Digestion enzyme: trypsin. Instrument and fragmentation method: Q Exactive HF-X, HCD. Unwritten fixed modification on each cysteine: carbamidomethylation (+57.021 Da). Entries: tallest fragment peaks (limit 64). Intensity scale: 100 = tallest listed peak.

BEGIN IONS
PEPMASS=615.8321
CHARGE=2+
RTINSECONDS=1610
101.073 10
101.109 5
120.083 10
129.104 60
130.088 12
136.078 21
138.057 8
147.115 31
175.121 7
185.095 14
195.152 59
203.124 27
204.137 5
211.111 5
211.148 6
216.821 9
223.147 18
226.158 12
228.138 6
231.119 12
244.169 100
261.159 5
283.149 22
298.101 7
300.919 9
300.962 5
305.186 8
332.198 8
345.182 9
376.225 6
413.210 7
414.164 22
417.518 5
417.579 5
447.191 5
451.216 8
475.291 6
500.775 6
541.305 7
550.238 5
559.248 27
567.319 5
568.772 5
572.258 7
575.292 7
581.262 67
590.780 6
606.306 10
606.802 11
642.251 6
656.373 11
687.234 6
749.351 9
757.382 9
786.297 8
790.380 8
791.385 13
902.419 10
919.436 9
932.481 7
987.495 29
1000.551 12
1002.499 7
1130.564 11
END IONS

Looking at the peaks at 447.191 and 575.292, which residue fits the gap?
The gap equals 128.101 and corresponds to lysine (K), which has a residue mass of 128.095.

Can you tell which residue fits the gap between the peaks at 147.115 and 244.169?
The observed gap, 97.054, agrees with the residue mass of proline (P), 97.053.

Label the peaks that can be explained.
147.115  y1+
244.169  y2+
656.373  y6+
1000.551  y9+
500.775  y9++
231.119  b2+
447.191  b4+
575.292  b5+
987.495  b9+
129.104  y1-H2O+
130.088  y1-NH3+
226.158  y2-H2O+
541.305  y5-H2O+
203.124  a2+
345.182  internal TDK
413.210  internal PVTD
101.109  imm K

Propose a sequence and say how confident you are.
MVTDKPVTDPK [99%]

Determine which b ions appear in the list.
b2, b4, b5 and b9.

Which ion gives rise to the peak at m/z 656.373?
Ion: y6+. m/z: 656.373. Corresponds to the last 6 residues (PVTDPK), charge 1+.